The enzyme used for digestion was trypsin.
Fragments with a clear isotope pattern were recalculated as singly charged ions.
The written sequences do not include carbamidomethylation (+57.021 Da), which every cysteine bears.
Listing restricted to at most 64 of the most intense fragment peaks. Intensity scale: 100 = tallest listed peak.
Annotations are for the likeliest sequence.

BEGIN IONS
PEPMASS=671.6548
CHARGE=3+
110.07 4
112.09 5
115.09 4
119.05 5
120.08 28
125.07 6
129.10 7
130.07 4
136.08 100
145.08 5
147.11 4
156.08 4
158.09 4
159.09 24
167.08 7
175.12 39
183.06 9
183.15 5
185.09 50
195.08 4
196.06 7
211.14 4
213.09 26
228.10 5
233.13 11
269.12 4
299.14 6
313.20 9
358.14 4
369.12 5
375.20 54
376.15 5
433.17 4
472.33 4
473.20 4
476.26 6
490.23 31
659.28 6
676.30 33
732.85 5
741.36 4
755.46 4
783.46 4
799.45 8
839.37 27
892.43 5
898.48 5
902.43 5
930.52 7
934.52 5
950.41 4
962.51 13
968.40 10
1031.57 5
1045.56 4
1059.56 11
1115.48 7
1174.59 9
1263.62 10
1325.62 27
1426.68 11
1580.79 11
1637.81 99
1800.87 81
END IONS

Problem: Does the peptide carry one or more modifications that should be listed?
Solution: No, none.

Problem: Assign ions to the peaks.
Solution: [(175.12, "y1 +R"), (375.20, "y3 +AE"), (490.23, "y4 +D"), (676.30, "y5 +W"), (839.37, "y6 +Y"), (968.40, "y7 +E"), (1115.48, "y8 +F"), (1325.62, "y10 +PL"), (741.36, "y11^2 +R"), (1580.79, "y12 +V"), (1637.81, "y13 +G"), (1800.87, "y14 +Y"), (213.09, "b2 +DP"), (376.15, "b3 +Y"), (433.17, "b4 +G"), (898.48, "b8"), (1174.59, "b10 +FE"), (158.09, "y1-NH3"), (473.20, "y4-NH3"), (659.28, "y5-NH3"), (950.41, "y7-H2O"), (732.85, "y11-NH3^2"), (892.43, "y14-NH3^2"), (195.08, "b2-H2O"), (358.14, "b3-H2O"), (185.09, "a2"), (183.15, "internal-PL-CO"), (211.14, "internal-PL"), (313.20, "internal-GVR"), (476.26, "internal-YGVR"), (112.09, "imm. R-NH3"), (120.08, "imm. F"), (136.08, "imm. Y"), (159.09, "imm. W")]

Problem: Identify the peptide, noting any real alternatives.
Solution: DPYGVRPLFEYWDAER - 0.99

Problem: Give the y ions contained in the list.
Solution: y1, y3, y4, y5, y6, y7, y8, y10, y11, y12, y13 and y14.